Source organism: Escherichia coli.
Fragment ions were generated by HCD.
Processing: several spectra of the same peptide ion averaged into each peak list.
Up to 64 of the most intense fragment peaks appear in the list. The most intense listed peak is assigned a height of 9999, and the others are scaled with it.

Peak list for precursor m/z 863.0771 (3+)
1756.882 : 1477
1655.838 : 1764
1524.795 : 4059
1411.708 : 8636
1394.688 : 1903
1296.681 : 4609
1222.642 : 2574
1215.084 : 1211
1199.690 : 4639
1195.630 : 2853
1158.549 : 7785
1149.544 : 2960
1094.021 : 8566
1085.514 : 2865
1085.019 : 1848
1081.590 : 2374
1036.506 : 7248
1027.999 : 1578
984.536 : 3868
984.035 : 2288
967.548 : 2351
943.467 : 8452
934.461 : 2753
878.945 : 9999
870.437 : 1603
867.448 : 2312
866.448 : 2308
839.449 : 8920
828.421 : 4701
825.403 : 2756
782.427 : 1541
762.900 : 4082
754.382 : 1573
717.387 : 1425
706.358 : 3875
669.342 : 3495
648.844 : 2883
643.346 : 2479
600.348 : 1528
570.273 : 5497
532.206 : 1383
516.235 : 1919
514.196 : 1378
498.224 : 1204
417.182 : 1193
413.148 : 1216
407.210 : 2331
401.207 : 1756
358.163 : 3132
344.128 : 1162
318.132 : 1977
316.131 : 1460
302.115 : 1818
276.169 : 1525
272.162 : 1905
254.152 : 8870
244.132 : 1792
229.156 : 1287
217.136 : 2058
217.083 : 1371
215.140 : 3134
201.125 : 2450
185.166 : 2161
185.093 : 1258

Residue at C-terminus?
Arginine, symbol R.

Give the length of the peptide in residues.
Number of residues: 22.

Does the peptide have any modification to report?
No modifications to list.

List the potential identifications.
ASIEDWETMIDTNNKGLVYMTR
Estimated probability: 99%

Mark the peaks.
201.125 is int SI, 217.083 is int DT, 254.152 is b3-H2O, 272.162 is b3, 276.169 is y2, 302.115 is int DW, 316.131 is int WE, 358.163 is int IED, 401.207 is b4, 407.210 is y3, 417.182 is int WET, 498.224 is b5-H2O, 516.235 is b5, 532.206 is int DWET, 570.273 is y4, 648.844 is y11 2+, 669.342 is y5, 706.358 is y12 2+, 754.382 is y13-NH3 2+, 762.900 is y13 2+, 782.427 is y6, 828.421 is y14 2+, 839.449 is y7, 870.437 is y15-NH3 2+, 878.945 is y15 2+, 934.461 is y16-H2O 2+, 943.467 is y16 2+, 967.548 is y8, 1027.999 is y17-NH3 2+, 1036.506 is y17 2+, 1081.590 is y9, 1085.019 is y18-H2O 2+, 1085.514 is y18-NH3 2+, 1094.021 is y18 2+, 1149.544 is y19-H2O 2+, 1158.549 is y19 2+, 1195.630 is y10, 1215.084 is y20 2+, 1296.681 is y11, 1394.688 is y12-NH3, 1411.708 is y12, 1524.795 is y13, 1655.838 is y14, 1756.882 is y15

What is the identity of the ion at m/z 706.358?
The peak at m/z 706.358 belongs to y12 2+, i.e. the last 12 residues (DTNNKGLVYMTR), charge 2+.

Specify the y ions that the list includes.
y2, y3, y4, y5, y6, y7, y8, y9, y10, y11, y12, y13, y14, y15, y16, y17, y18, y19 and y20.